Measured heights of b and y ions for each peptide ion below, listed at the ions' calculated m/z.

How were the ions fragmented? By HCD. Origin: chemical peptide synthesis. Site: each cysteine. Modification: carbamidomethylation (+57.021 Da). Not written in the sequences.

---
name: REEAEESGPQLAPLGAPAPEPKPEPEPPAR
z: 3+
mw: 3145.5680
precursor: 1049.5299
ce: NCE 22
ions:
  175.119: 4  # y1
  415.194: 6  # b3
  440.262: 100  # y4
  557.244: 11  # b10²⁺
  559.304: 66  # y10²⁺
  613.786: 16  # b11²⁺
  615.273: 4  # b5
  649.305: 38  # b12²⁺
  666.357: 27  # y6
  672.351: 42  # y12²⁺
  744.316: 10  # b6
  754.373: 7  # b14²⁺
  756.396: 64  # y14²⁺
  782.884: 11  # b15²⁺
  818.402: 35  # b16²⁺
  820.426: 6  # y16²⁺
  831.348: 6  # b7
  888.369: 6  # b8
  892.452: 23  # y8
  902.447: 13  # b18²⁺
  925.494: 55  # y18²⁺
  961.013: 5  # y19²⁺
  1015.495: 9  # b20²⁺
  1113.481: 4  # b10
  1117.600: 14  # y10
  1128.069: 8  # b22²⁺
  1202.137: 9  # y24²⁺
  1226.565: 7  # b11
  1241.116: 25  # b24²⁺
  1297.602: 32  # b12
  1354.164: 59  # b26²⁺
  1511.785: 23  # y14
  1564.760: 5  # b15
  1635.797: 15  # b16
  1639.844: 5  # y16
  1803.887: 6  # b18
  1849.981: 9  # y18

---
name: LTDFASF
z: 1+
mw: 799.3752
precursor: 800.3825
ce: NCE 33
ions:
  166.086: 12  # y1
  215.139: 31  # b2
  253.118: 33  # y2
  324.155: 4  # y3
  330.166: 100  # b3
  477.234: 13  # b4
  548.271: 14  # b5
  635.304: 5  # b6

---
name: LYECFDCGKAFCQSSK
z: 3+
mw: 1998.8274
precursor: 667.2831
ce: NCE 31
ions:
  147.113: 5  # y1
  234.145: 9  # y2
  277.155: 30  # b2
  321.177: 12  # y3
  406.197: 4  # b3
  449.235: 5  # y4
  506.748: 2  # y9²⁺
  586.763: 20  # y10²⁺
  609.266: 12  # y5
  644.276: 15  # y11²⁺
  717.811: 30  # y12²⁺
  756.334: 12  # y6
  797.826: 57  # y13²⁺
  827.372: 23  # y7
  862.347: 100  # y14²⁺
  943.879: 40  # y15²⁺
  955.467: 4  # y8
  1012.488: 10  # y9
  1172.519: 9  # y10
  1287.546: 6  # y11
  1434.614: 3  # y12

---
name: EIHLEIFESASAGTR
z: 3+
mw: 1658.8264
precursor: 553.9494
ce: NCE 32
ions:
  175.119: 11  # y1
  243.134: 6  # b2
  246.132: 3  # y5²⁺
  276.167: 4  # y2
  281.651: 2  # y6²⁺
  333.188: 40  # y3
  368.205: 2  # b6²⁺
  380.193: 19  # b3
  404.225: 35  # y4
  441.740: 3  # b7²⁺
  491.257: 100  # y5
  493.277: 19  # b4
  506.261: 3  # b8²⁺
  549.777: 4  # b9²⁺
  562.294: 39  # y6
  622.320: 51  # b5
  649.326: 65  # y7
  735.404: 60  # b6
  743.365: 2  # b14²⁺
  778.369: 22  # y8
  882.472: 22  # b7
  925.437: 3  # y9
  1011.515: 11  # b8
  1098.547: 3  # b9

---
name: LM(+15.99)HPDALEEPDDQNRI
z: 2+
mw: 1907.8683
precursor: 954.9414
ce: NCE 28
ions:
  261.127: 6  # b2
  398.186: 53  # b3
  530.305: 23  # y4
  610.265: 8  # b5
  645.331: 17  # y5
  681.302: 8  # b6
  756.352: 20  # y13²⁺
  794.387: 9  # b7
  824.882: 97  # y14²⁺
  857.411: 42  # y7
  889.394: 4  # b15²⁺
  898.399: 19  # y15²⁺
  923.429: 100  # b8
  986.454: 20  # y8
  1052.472: 13  # b9
  1115.496: 18  # y9
  1228.580: 11  # y10
  1264.551: 5  # b11
  1299.618: 15  # y11
  1379.578: 5  # b12
  1414.645: 9  # y12
  1511.697: 67  # y13
  1648.756: 5  # y14

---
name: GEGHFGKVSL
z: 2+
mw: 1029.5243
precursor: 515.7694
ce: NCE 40
ions:
  110.071: 78  # imm(H)
  132.102: 64  # y1
  187.071: 29  # b2
  219.134: 100  # y2
  244.093: 4  # b3
  318.202: 4  # y3
  381.152: 66  # b4
  394.227: 11  # y7²⁺
  406.706: 8  # b8²⁺
  422.737: 6  # y8²⁺
  446.297: 5  # y4
  450.222: 4  # b9²⁺
  503.319: 11  # y5
  528.220: 44  # b5
  585.242: 27  # b6
  650.387: 9  # y6
  713.337: 20  # b7
  787.446: 1  # y7
  812.405: 4  # b8
  844.468: 2  # y8
  899.437: 1  # b9

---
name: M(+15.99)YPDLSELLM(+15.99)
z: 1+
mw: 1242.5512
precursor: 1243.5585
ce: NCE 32
ions:
  166.053: 72  # y1
  279.137: 100  # y2
  311.106: 100  # b2
  392.221: 34  # y3
  408.159: 23  # b3
  521.264: 11  # y4
  523.186: 80  # b4
  636.270: 73  # b5
  721.380: 9  # y6
  723.302: 30  # b6
  852.344: 38  # b7
  933.460: 85  # y8
  965.428: 36  # b8
  1078.513: 7  # b9

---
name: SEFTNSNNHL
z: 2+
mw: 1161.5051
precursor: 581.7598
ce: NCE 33
ions:
  132.102: 1  # y1
  217.082: 100  # b2
  269.161: 28  # y2
  364.150: 10  # b3
  383.204: 12  # y3
  400.188: 2  # y7²⁺
  465.198: 7  # b4
  473.723: 3  # y8²⁺
  497.247: 13  # y4
  584.279: 35  # y5
  698.322: 53  # y6
  799.369: 64  # y7
  946.438: 41  # y8